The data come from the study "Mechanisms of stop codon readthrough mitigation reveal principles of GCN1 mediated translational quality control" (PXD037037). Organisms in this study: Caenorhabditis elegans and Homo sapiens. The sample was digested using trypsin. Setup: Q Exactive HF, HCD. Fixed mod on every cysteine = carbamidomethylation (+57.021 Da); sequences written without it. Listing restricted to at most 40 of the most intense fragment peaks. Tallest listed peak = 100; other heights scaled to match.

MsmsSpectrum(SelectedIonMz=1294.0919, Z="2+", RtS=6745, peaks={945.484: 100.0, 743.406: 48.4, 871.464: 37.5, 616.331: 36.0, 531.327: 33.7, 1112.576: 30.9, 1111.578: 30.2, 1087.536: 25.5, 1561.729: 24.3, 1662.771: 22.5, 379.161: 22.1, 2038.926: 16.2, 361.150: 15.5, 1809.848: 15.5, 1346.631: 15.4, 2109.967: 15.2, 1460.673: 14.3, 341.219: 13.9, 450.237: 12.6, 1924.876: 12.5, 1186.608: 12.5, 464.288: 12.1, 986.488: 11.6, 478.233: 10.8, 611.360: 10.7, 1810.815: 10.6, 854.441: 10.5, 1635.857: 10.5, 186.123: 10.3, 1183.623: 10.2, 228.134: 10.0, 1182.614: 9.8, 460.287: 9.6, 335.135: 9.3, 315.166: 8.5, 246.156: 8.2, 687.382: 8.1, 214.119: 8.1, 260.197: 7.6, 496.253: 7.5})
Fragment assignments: 186.123 -> internal-NV-CO, 214.119 -> internal-NV, 246.156 -> y(2), 315.166 -> internal-TNV, 361.150 -> b(3)-H2O, 379.161 -> b(3), 450.237 -> a(4), 460.287 -> y(4), 478.233 -> b(4), 531.327 -> y(5), 743.406 -> y(7), 854.441 -> y(8)-NH3, 871.464 -> y(8), 986.488 -> y(9), 1087.536 -> y(10), 1186.608 -> y(11), 1346.631 -> y(12), 1460.673 -> y(13), 1561.729 -> y(14), 1662.771 -> y(15), 1809.848 -> y(16), 1924.876 -> y(17), 2038.926 -> y(18), 2109.967 -> y(19)
Sequences that fit:
1. YTNVANDFTTNCVTDQPDATLAR	confident, 99%
Molecular formula: C108H167N31O41S; Calculated monoisotopic mass: 2586.1656 Da; Precursor mass error: +1.4 ppm